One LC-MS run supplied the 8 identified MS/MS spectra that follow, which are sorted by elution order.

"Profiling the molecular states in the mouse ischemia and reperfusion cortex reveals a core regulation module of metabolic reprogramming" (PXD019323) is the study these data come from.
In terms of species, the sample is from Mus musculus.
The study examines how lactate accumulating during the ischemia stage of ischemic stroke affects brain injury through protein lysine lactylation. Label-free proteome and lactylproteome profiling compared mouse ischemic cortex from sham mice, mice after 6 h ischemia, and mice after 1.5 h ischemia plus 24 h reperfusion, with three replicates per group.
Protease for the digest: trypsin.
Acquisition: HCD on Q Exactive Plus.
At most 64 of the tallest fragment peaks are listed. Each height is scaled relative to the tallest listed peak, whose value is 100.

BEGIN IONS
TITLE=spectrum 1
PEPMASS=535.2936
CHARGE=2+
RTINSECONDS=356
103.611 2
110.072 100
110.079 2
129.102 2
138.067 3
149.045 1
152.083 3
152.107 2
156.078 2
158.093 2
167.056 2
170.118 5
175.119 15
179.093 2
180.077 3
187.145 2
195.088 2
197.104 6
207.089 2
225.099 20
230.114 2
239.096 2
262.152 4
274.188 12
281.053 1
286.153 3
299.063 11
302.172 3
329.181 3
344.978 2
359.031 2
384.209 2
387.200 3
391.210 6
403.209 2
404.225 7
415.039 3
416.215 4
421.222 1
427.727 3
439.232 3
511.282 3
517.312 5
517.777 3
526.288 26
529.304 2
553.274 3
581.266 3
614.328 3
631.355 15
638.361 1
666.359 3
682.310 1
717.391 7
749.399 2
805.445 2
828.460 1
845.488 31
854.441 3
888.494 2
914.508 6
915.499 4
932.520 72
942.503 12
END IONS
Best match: HSK[hydroxyisobutyryl]NITQR
Confidence in the match: high, 90%
Modifications: hydroxyisobutyrylation on K3; Monoisotopic mass: 1068.5676 Da; Mass error: +4.7 ppm; Neutral mass: 1068.573 Da
Assignments: 175.119: y1, 404.225: y3, 517.312: y4, 631.355: y5, 845.488: y6, 932.520: y7, 225.099: b2, 439.232: b3, 553.274: b4, 666.359: b5, 384.209: b6²⁺, 158.093: y1-NH3, 286.153: y2-NH3, 387.200: y3-NH3, 614.328: y5-NH3, 828.460: y6-NH3, 914.508: y7-H2O, 915.499: y7-NH3, 207.089: b2-H2O, 421.222: b3-H2O, 749.399: b6-H2O, 197.104: a2, 638.361: a5, 526.288: prec-H2O²⁺, 230.114: int(TQ), 302.172: int(SK[hydroxyisobutyryl]), 329.181: int(K[hydroxyisobutyryl]N), 416.215: int(SK[hydroxyisobutyryl]N), 529.304: int(SK[hydroxyisobutyryl]NI), 110.072: H immonium

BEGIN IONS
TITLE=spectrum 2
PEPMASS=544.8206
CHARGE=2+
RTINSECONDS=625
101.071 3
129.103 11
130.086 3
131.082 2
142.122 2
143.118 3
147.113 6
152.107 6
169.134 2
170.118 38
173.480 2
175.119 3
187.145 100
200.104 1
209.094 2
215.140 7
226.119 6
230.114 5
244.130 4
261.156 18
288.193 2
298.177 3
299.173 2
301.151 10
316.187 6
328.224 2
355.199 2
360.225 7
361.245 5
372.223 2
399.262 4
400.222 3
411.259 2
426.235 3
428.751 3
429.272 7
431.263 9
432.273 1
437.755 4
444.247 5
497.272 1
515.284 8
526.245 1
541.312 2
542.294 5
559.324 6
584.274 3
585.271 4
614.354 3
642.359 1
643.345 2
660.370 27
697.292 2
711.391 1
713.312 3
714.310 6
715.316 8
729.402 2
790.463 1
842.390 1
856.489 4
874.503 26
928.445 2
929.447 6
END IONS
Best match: TLK[hydroxyisobutyryl]TQAVNK
Confidence in the match: high, 90%
Modifications: hydroxyisobutyrylation on K3; Monoisotopic mass: 1087.6237 Da; Mass error: +2.7 ppm; Neutral mass: 1087.627 Da
Assignments: 147.113: y1, 261.156: y2, 360.225: y3, 431.263: y4, 559.324: y5, 660.370: y6, 874.503: y7, 437.755: y7²⁺, 215.140: b2, 429.272: b3, 129.103: y1-H2O, 130.086: y1-NH3, 244.130: y2-NH3, 542.294: y5-NH3, 642.359: y6-H2O, 643.345: y6-NH3, 856.489: y7-H2O, 428.751: y7-H2O²⁺, 411.259: b3-H2O, 187.145: a2, 200.104: int(QA), 230.114: int(TQ), 288.193: int(K[hydroxyisobutyryl]T-CO), 298.177: int(K[hydroxyisobutyryl]T-H2O), 299.173: int(QAV), 301.151: int(TQA), 316.187: int(K[hydroxyisobutyryl]T), 328.224: int(LK[hydroxyisobutyryl]), 400.222: int(TQAV), 426.235: int(K[hydroxyisobutyryl]TQ-H2O), 444.247: int(K[hydroxyisobutyryl]TQ), 515.284: int(K[hydroxyisobutyryl]TQA), 101.071: Q immonium

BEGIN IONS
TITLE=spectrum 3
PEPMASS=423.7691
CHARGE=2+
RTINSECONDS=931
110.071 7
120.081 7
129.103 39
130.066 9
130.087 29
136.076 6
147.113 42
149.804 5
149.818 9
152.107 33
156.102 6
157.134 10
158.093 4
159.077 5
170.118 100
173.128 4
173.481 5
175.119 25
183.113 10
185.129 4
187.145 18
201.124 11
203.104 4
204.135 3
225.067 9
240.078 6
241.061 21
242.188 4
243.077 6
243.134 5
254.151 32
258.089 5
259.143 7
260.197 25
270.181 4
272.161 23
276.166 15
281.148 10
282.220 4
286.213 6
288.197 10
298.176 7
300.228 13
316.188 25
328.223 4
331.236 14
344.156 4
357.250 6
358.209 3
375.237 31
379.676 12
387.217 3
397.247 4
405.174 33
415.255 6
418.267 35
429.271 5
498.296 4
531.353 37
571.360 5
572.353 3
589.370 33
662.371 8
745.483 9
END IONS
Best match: TK[hydroxyisobutyryl]ISALK
Confidence in the match: high, 90%
Modifications: hydroxyisobutyrylation on K2; Monoisotopic mass: 845.5222 Da; Mass error: +1.7 ppm; Source protein: Active breakpoint cluster region-related protein (Abr, Q5SSL4); Position in protein: 382-388; Neutral mass: 845.524 Da
Assignments: 147.113: y1, 260.197: y2, 331.236: y3, 418.267: y4, 531.353: y5, 745.483: y6, 316.188: b2, 429.271: b3, 129.103: y1-H2O, 130.087: y1-NH3, 242.188: y2-H2O, 201.124: y4-NH3²⁺, 298.176: b2-H2O, 498.296: b4-H2O, 415.255: prec-NH3²⁺, 254.151: int(ISA-H2O), 272.161: int(ISA)

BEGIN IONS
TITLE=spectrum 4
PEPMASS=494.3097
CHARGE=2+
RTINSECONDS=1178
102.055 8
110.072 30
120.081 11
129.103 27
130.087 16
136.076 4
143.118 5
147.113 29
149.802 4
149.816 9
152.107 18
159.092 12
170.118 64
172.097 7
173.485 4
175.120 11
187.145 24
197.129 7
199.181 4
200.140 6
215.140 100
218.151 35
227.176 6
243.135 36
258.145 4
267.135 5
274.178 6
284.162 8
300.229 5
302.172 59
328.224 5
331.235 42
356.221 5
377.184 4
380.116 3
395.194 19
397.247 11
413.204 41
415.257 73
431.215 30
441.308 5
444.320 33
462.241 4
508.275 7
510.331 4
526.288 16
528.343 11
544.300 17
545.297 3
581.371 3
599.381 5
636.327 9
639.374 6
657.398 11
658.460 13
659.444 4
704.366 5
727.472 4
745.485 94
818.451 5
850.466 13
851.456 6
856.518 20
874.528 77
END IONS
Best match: IESK[hydroxyisobutyryl]LLAK
Confidence in the match: high, 90%
Modifications: hydroxyisobutyrylation on K4; Monoisotopic mass: 986.6012 Da; Mass error: +3.7 ppm; Source protein: Propionyl-CoA carboxylase alpha chain, mitochondrial (Pcca, Q91ZA3); Position in protein: 174-181; Neutral mass: 986.605 Da
Assignments: 147.113: y1, 218.151: y2, 331.235: y3, 444.320: y4, 745.485: y6, 874.528: y7, 243.135: b2, 544.300: b4, 129.103: y1-H2O, 130.087: y1-NH3, 200.140: y2-H2O, 727.472: y6-H2O, 856.518: y7-H2O, 526.288: b4-H2O, 639.374: b5-H2O, 215.140: a2, 302.172: a3, 199.181: int(LL-CO), 227.176: int(LL), 300.229: int(K[hydroxyisobutyryl]L-CO), 328.224: int(K[hydroxyisobutyryl]L), 397.247: int(SK[hydroxyisobutyryl]L-H2O), 413.204: int(ESK[hydroxyisobutyryl]-H2O), 415.257: int(SK[hydroxyisobutyryl]L), 431.215: int(ESK[hydroxyisobutyryl]), 441.308: int(K[hydroxyisobutyryl]LL), 528.343: int(SK[hydroxyisobutyryl]LL), 102.055: E immonium

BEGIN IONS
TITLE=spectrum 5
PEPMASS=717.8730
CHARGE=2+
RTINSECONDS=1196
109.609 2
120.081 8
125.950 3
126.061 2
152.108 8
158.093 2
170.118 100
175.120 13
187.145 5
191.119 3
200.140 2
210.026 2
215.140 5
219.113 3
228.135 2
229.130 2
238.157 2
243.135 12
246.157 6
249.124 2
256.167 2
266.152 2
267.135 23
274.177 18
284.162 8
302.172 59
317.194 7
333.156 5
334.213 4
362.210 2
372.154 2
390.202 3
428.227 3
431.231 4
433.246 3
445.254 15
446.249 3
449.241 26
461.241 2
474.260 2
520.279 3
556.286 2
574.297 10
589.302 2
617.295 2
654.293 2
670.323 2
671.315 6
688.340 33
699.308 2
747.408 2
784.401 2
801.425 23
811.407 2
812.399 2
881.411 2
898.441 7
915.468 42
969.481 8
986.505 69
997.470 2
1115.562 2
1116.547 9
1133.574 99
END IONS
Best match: SK[hydroxyisobutyryl]FANLNEQAAR
Confidence in the match: high, 90%
Modifications: hydroxyisobutyrylation on K2; Monoisotopic mass: 1433.7263 Da; Mass error: +3.6 ppm; Source protein: Alpha-internexin (Ina, P46660); Position in protein: 289-300; Neutral mass: 1433.731 Da
Assignments: 175.120: y1, 246.157: y2, 317.194: y3, 445.254: y4, 574.297: y5, 688.340: y6, 801.425: y7, 915.468: y8, 986.505: y9, 1133.574: y10, 302.172: b2, 449.241: b3, 520.279: b4, 747.408: b6, 431.231: b7²⁺, 158.093: y1-NH3, 229.130: y2-NH3, 428.227: y4-NH3, 556.286: y5-H2O, 670.323: y6-H2O, 671.315: y6-NH3, 784.401: y7-NH3, 898.441: y8-NH3, 969.481: y9-NH3, 1115.562: y10-H2O, 1116.547: y10-NH3, 284.162: b2-H2O, 617.295: b5-NH3, 274.177: a2, 191.119: int(FA-CO), 200.140: int(NL-CO), 219.113: int(FA), 228.135: int(NL), 333.156: int(FAN), 334.213: int(K[hydroxyisobutyryl]F-CO), 362.210: int(K[hydroxyisobutyryl]F), 372.154: int(NEQ), 433.246: int(K[hydroxyisobutyryl]FA), 120.081: F immonium

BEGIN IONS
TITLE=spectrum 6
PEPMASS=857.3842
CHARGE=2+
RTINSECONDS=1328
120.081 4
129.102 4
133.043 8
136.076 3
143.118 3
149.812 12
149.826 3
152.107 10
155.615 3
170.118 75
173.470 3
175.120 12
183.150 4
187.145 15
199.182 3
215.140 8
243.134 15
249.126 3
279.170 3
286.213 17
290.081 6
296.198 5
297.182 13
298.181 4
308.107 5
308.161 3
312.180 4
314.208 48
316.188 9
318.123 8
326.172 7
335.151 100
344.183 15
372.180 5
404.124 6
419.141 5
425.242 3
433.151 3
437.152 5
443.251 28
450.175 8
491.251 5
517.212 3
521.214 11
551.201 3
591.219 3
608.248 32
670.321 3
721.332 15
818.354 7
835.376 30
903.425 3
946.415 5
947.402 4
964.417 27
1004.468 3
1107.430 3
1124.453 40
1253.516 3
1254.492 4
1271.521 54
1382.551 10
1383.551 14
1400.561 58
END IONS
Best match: VK[hydroxyisobutyryl]EFC[Carbamidomethyl]ENLSADC[Carbamidomethyl]R
Confidence in the match: high, 90%
Modifications: hydroxyisobutyrylation on K2, carbamidomethylation on C5 and carbamidomethylation on C12; Monoisotopic mass: 1712.7498 Da; Mass error: +2.4 ppm; Source protein: Serine/threonine-protein phosphatase 2A 65 kDa regulatory subunit A alpha isoform (Ppp2r1a, Q76MZ3); Position in protein: 306-318; Neutral mass: 1712.754 Da
Assignments: 175.120: y1, 335.151: y2, 450.175: y3, 521.214: y4, 608.248: y5, 721.332: y6, 835.376: y7, 964.417: y8, 1124.453: y9, 1271.521: y10, 1400.561: y11, 314.208: b2, 443.251: b3, 318.123: y2-NH3, 433.151: y3-NH3, 591.219: y5-NH3, 818.354: y7-NH3, 946.415: y8-H2O, 1107.430: y9-NH3, 1253.516: y10-H2O, 1254.492: y10-NH3, 1382.551: y11-H2O, 296.198: b2-H2O, 297.182: b2-NH3, 425.242: b3-H2O, 286.213: a2, 290.081: int(C[Carbamidomethyl]E), 308.107: int(FC[Carbamidomethyl]), 316.188: int(K[hydroxyisobutyryl]E-CO), 326.172: int(K[hydroxyisobutyryl]E-H2O), 344.183: int(K[hydroxyisobutyryl]E), 404.124: int(C[Carbamidomethyl]EN), 419.141: int(EFC[Carbamidomethyl]-H2O), 437.152: int(EFC[Carbamidomethyl]), 491.251: int(K[hydroxyisobutyryl]EF), 517.212: int(C[Carbamidomethyl]ENL), 120.081: F immonium, 133.043: C(cam) immonium, 1383.551: y11-H2O isotope

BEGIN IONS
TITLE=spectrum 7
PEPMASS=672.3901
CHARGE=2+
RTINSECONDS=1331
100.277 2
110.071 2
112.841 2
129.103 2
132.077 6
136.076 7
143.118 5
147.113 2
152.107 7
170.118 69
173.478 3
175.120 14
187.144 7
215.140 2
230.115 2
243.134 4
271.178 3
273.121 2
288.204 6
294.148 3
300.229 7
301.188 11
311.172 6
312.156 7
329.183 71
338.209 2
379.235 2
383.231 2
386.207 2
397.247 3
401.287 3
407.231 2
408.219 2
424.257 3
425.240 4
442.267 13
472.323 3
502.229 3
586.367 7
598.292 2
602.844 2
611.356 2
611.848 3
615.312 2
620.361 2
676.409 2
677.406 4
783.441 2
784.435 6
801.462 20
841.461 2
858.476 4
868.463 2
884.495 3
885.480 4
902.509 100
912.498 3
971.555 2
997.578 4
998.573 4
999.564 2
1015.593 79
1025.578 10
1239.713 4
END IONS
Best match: NK[hydroxyisobutyryl]ITQSNAILR
Confidence in the match: high, 90%
Modifications: hydroxyisobutyrylation on K2; Monoisotopic mass: 1342.7569 Da; Mass error: +6.5 ppm; Source protein: Glutathione S-transferase Mu 5 (Gstm5, P48774); Position in protein: 71-81; Neutral mass: 1342.766 Da
Assignments: 175.120: y1, 288.204: y2, 401.287: y3, 472.323: y4, 586.367: y5, 801.462: y7, 902.509: y8, 1015.593: y9, 329.183: b2, 442.267: b3, 271.178: y2-NH3, 784.435: y7-NH3, 884.495: y8-H2O, 885.480: y8-NH3, 997.578: y9-H2O, 998.573: y9-NH3, 311.172: b2-H2O, 312.156: b2-NH3, 424.257: b3-H2O, 425.240: b3-NH3, 301.188: a2, 187.144: int(IT-CO), 215.140: int(IT), 230.115: int(TQ), 273.121: int(SNA), 386.207: int(SNAI)

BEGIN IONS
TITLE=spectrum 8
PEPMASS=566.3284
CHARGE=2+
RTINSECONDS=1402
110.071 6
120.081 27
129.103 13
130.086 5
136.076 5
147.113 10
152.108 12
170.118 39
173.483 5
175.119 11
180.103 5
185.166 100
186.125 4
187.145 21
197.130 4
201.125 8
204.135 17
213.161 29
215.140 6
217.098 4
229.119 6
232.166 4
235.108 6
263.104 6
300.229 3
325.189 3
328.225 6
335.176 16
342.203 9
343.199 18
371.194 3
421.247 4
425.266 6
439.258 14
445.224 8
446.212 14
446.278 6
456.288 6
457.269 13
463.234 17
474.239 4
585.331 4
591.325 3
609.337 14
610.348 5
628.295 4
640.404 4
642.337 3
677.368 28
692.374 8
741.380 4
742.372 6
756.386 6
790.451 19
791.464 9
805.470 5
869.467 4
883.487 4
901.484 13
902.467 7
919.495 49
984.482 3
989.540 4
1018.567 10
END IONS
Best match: LVELK[hydroxyisobutyryl]QMGK
Confidence in the match: high, 90%
Modifications: hydroxyisobutyrylation on K5; Monoisotopic mass: 1130.6369 Da; Mass error: +4.7 ppm; Source protein: Pyruvate dehydrogenase protein X component, mitochondrial (Pdhx, Q8BKZ9); Position in protein: 219-227; Neutral mass: 1130.642 Da
Assignments: 147.113: y1, 204.135: y2, 335.176: y3, 463.234: y4, 677.368: y5, 790.451: y6, 919.495: y7, 1018.567: y8, 213.161: b2, 342.203: b3, 129.103: y1-H2O, 130.086: y1-NH3, 186.125: y2-H2O, 445.224: y4-H2O, 446.212: y4-NH3, 901.484: y7-H2O, 902.467: y7-NH3, 185.166: a2, 201.125: int(VE-CO), 229.119: int(VE), 300.229: int(LK[hydroxyisobutyryl]-CO), 328.225: int(LK[hydroxyisobutyryl]), 343.199: int(K[hydroxyisobutyryl]Q), 439.258: int(ELK[hydroxyisobutyryl]-H2O), 457.269: int(ELK[hydroxyisobutyryl]), 474.239: int(K[hydroxyisobutyryl]QM)